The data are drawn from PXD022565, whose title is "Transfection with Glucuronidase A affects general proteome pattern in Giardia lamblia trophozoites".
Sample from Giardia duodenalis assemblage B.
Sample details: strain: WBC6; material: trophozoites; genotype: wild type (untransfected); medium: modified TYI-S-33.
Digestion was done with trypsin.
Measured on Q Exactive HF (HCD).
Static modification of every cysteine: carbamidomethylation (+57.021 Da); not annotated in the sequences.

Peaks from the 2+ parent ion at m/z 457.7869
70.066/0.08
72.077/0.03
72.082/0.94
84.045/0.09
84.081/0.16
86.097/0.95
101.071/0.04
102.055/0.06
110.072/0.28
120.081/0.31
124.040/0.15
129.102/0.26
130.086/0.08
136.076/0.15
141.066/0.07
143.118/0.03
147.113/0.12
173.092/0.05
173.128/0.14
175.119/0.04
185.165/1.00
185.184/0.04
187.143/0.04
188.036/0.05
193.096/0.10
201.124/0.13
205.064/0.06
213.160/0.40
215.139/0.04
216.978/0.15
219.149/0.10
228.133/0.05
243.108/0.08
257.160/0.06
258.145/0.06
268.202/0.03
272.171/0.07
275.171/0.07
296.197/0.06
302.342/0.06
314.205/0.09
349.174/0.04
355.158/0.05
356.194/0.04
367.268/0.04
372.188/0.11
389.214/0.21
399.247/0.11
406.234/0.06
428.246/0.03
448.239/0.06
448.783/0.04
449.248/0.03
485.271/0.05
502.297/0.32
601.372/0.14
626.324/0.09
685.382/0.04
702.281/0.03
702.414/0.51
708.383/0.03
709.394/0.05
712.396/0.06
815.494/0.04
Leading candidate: VLTVINQK
Match probability: 0.99
Modifications: none; Elemental formula: C41H75N11O12; Error: -0.5 ppm; Bond coverage: 7 of 7; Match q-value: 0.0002; Order not fixed by the main ion series: none
Annotation: imm. V = 72.082; imm. Q-NH3 = 84.045; imm. K-NH3 = 84.081; imm. L/I = 86.097; imm. Q = 101.071; y1-H2O = 129.102; y1-NH3 = 130.086; y1 = 147.113; int TV-CO = 173.128; a2 = 185.165; int LT-CO = 187.143; int TV = 201.124; b2 = 213.160; int LT = 215.139; int IN = 228.133; int NQ = 243.108; y2-H2O = 257.160; y2-NH3 = 258.145; y2 = 275.171; b3-H2O = 296.197; b3 = 314.205; int INQ = 356.194; y3-NH3 = 372.188; y3 = 389.214; y7-H2O 2+ = 399.247; precursor-H2O 2+ = 448.783; y4-NH3 = 485.271; y4 = 502.297; y5 = 601.372; y6-NH3 = 685.382; y6 = 702.414; y7 = 815.494